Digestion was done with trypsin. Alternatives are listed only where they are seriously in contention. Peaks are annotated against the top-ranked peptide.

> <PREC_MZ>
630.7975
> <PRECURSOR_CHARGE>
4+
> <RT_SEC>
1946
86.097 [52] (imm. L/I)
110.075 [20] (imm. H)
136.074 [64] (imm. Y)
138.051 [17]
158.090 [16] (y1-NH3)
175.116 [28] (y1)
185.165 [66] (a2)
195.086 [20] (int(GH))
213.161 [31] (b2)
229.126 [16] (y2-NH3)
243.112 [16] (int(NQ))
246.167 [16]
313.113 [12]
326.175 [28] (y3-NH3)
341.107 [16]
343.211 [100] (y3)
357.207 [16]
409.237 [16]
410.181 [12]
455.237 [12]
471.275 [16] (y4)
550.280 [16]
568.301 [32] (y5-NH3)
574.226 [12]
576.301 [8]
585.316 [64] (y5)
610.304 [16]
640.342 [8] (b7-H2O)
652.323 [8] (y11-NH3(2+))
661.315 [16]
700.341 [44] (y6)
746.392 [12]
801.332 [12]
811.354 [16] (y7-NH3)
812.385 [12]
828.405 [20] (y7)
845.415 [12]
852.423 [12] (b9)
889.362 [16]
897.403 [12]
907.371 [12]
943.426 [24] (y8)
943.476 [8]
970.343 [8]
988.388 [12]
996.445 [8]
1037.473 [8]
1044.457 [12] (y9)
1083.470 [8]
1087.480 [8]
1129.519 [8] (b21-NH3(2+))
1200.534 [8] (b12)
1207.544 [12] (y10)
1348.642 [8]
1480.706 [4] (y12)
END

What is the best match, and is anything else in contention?
LVAM[Oxidation]GGIGHTSC[Carbamidomethyl]LYTDQDNQPAR
Estimated probability: 99%